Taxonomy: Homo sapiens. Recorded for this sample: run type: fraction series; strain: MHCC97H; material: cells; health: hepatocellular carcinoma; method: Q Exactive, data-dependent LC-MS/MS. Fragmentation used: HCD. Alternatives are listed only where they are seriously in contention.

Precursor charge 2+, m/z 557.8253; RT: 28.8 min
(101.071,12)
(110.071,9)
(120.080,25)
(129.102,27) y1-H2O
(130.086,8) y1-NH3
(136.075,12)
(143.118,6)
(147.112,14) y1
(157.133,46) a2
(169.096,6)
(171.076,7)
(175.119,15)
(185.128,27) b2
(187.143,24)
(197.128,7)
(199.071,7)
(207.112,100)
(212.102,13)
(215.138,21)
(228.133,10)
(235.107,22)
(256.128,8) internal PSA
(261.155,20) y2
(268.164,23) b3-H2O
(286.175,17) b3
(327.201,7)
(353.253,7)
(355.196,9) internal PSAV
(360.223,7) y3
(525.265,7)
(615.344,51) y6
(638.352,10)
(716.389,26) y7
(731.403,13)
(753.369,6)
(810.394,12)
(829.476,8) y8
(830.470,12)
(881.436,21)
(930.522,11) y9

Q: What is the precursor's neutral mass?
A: Multiplying (m/z − 1.00728) by 2 gives a neutral mass of 1113.636 Da.

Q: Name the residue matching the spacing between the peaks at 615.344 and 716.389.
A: They sit 101.045 apart, and that matches threonine (T) (residue mass 101.048).

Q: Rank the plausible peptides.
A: ALTLTPSAVNK [secure]

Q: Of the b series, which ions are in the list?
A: b2 and b3.